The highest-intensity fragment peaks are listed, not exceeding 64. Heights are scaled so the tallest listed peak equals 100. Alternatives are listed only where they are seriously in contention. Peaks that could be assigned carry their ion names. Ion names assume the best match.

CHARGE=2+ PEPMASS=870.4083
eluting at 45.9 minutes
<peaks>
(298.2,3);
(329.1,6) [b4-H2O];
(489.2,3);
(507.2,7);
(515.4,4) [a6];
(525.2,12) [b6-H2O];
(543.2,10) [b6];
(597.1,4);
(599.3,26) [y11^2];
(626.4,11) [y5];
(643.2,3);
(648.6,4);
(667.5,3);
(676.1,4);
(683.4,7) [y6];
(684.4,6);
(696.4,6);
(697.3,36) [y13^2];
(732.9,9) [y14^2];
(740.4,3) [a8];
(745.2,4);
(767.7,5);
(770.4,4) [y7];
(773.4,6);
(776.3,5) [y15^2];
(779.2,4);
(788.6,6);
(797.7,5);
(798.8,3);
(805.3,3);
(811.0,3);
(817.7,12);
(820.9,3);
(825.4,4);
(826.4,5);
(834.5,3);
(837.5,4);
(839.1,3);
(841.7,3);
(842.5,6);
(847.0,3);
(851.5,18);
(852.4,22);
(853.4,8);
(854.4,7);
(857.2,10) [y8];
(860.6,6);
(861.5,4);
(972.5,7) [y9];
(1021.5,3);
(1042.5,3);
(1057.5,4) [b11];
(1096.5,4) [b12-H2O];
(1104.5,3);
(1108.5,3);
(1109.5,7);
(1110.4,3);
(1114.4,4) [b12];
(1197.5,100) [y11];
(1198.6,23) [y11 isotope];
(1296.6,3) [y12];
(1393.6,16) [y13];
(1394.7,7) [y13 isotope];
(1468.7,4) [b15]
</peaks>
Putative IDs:
- TSSAPVPQDSSGPPC[Carbamidomethyl]PR: 0.99
Mods: carbamidomethylation on C15
Share of listed intensity explained: 60%
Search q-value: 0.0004
Precursor neutral mass: 1738.802 Da
Residues the ladder does not order: T1-S2, P7-Q8, P13-C15, P16-R17

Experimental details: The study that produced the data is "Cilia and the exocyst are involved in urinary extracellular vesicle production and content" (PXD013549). Origin (species): Canis lupus familiaris. EVs from conditioned medium isolated by differential ultracentrifugation (143,000 x g); reduced, alkylated, trypsin-digested with deoxycholate, Strata-X cleanup; nano-LC C18 5–50% acetonitrile gradient on Orbitrap Elite. Experimental condition: strain: MDCK; material: extracellular vesicles from conditioned medium; medium: MEM with 5% exosome-depleted FBS; extract: ultracentrifugation pellet, tryptic digest. Proteolysis: trypsin. The experiment used LTQ Orbitrap Elite as its mass spectrometer. MS2 resolution: low (0.5 m/z tolerance).